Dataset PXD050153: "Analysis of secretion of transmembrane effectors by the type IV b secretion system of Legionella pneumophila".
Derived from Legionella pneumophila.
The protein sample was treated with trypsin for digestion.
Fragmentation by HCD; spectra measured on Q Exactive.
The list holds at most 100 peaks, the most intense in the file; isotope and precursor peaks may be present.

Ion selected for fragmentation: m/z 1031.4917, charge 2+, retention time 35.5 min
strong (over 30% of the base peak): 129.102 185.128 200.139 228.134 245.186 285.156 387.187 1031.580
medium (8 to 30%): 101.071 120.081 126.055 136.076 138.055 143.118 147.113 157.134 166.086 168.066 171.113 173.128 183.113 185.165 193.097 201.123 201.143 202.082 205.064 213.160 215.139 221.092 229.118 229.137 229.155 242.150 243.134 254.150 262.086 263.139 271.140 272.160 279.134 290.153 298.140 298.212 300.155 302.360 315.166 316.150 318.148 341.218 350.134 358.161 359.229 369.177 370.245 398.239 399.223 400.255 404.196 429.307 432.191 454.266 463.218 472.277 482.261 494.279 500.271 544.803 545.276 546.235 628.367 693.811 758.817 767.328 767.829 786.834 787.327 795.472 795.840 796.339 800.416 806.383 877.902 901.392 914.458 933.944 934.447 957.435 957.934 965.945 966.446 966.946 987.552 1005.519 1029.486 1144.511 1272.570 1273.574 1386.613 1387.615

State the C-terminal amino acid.
Leucine or isoleucine, symbol L/I.

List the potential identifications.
{"ALDSLKGDNDDQNM[Oxidation]GINIL": 0.99}

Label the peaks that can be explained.
y2+ 245.186
y3+ 359.229
b2+ 185.128
b3+ 300.155
b4+ 387.187
b5+ 500.271
b6+ 628.367
b8+ 800.416
b9+ 914.458
b10+ 1029.486
b11+ 1144.511
b12+ 1272.570
b13+ 1386.613
b13++ 693.811
b14++ 767.328
b15++ 795.840
b18++ 965.945
y3-H2O+ 341.218
b4-H2O+ 369.177
b5-H2O+ 482.261
b14-NH3++ 758.817
b15-H2O++ 786.834
b15-NH3++ 787.327
b18-NH3++ 957.435
a2+ 157.134
a3+ 272.160
a5+ 472.277
GIN internal 285.156
LDS-H2O internal 298.140
LDS internal 316.150
M[Oxidation]GI internal 318.148
GINI internal 398.239
NM[Oxidation]GI internal 432.191
immonium Q 101.071
b14++ isotope 767.829
b15++ isotope 796.339
b18-NH3++ isotope 957.934
b18++ isotope 966.446
b18++ 2nd isotope 966.946
b12+ isotope 1273.574
b13+ isotope 1387.615

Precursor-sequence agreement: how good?
The calculated m/z comes out at 1031.4915, for an error of +0.2 ppm.

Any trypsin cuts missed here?
missed=1; after K6.

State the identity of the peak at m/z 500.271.
Ion: b5+. m/z: 500.271. Corresponds to the first 5 residues (ALDSL), charge 1+.